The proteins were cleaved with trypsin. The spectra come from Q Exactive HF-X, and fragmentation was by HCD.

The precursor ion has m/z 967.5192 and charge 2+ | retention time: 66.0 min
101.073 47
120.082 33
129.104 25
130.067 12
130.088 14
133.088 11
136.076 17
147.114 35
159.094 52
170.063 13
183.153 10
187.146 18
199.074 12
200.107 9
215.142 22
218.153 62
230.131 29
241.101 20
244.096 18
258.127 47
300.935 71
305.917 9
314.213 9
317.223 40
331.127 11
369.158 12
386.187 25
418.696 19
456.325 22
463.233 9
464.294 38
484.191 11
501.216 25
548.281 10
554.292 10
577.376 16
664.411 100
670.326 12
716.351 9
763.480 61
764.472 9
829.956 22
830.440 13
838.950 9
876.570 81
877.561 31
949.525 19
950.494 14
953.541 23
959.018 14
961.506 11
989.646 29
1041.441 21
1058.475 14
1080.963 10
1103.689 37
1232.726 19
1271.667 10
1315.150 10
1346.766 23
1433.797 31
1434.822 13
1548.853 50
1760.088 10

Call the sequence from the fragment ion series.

Precursor: m/z 967.5192; charge: 2+; neutral mass: 1933.024 Da.

The y-ion series, read from the C-terminus, with a start of 19.018 (water plus a proton):
y1 147.114: +128.096 = K
y2 218.153: +71.039 = A
y3 317.223: +99.070 = V
y4 464.294: +147.071 = F
y5 577.376: +113.082 = L/I
y6 664.411: +87.035 = S
y7 763.480: +99.069 = V
y8 876.570: +113.090 = L/I
y9 989.646: +113.076 = L/I
y10 1103.689: +114.043 = N
y11 1232.726: +129.037 = E
y12 1346.766: +114.040 = N
y13 1433.797: +87.031 = S
Beyond the last y ion, up to the whole peptide (MH+): 500.23 = an unread stretch

Start at 1.007 (a proton) and follow the b series from the N-terminus:
b2 258.127: +257.120 = perhaps A + W, or E + K, or E + Q (order unknown)
b3 386.187: +128.060 = Q
b4 501.216: +115.029 = D
b ion 1058.475: +557.259 = an unread stretch

These singly charged ions give only part of the sequence: <gap 257.120>QDSNENLLVSLFVAK. L stands for leucine or isoleucine, which have the same mass.

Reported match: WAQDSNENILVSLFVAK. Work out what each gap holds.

WA accounts for the 257.120 gap (calc. 257.116).
Whole peptide: calculated 1932.995 Da, measured 1933.024.

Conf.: confident
Ions assigned: imm(Q) at 101.073, imm(F) at 120.082, y1-H2O at 129.104, y1-NH3 at 130.088, y1 at 147.114, imm(W) at 159.094, internal-AQ at 200.107, y2 at 218.153, a2 at 230.131, internal-QD at 244.096, b2 at 258.127, y3 at 317.223, internal-QDS at 331.127, b3-NH3 at 369.158, b3 at 386.187, y4 at 464.294, b4-NH3 at 484.191, b4 at 501.216, y5 at 577.376, y6 at 664.411, y7 at 763.480, y15-H2O^2 at 829.956, y15-NH3^2 at 830.440, y15^2 at 838.950, y8 at 876.570, parent-NH3^2 at 959.018, y9 at 989.646, b9-NH3 at 1041.441, b9 at 1058.475, y10 at 1103.689, y11 at 1232.726, y12 at 1346.766, y13 at 1433.797, y14 at 1548.853